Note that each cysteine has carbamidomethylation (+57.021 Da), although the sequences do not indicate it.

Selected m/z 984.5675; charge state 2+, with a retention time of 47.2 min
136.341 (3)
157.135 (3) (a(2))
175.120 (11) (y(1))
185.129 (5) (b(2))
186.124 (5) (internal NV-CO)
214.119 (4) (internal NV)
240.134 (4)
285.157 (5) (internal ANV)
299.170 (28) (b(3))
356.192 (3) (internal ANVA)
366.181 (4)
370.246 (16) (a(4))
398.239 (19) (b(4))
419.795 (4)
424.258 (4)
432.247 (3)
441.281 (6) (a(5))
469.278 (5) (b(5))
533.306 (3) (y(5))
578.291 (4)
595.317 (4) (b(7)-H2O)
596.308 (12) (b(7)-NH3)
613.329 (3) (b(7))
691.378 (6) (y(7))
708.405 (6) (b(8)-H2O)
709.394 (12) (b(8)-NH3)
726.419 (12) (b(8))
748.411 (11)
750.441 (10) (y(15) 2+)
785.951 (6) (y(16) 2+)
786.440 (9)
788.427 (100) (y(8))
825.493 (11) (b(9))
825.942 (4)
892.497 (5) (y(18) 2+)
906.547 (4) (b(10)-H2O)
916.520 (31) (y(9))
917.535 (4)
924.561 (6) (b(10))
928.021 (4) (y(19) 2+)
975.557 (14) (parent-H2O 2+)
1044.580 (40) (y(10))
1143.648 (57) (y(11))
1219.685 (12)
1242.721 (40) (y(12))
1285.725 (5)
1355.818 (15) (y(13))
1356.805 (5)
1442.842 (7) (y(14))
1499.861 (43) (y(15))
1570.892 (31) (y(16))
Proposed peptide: LANVAGSLVVQKPGTATVSR, near certain, 99%
Formula: C85H150N26O27; Monoisotopic mass: 1967.1164 Da; Mass error: +2.1 ppm; Matched intensity: 89%; Cleavages seen: 15 of 19; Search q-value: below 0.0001; Residues whose order the peaks leave open: G14-T15, A16-S19

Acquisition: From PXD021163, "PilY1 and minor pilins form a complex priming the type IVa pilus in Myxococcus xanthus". Organism of origin: Myxococcus xanthus DK 1622. Sample details: strain: DK1622 derivative. Peptides were generated by digestion with trypsin. Measured on Q Exactive.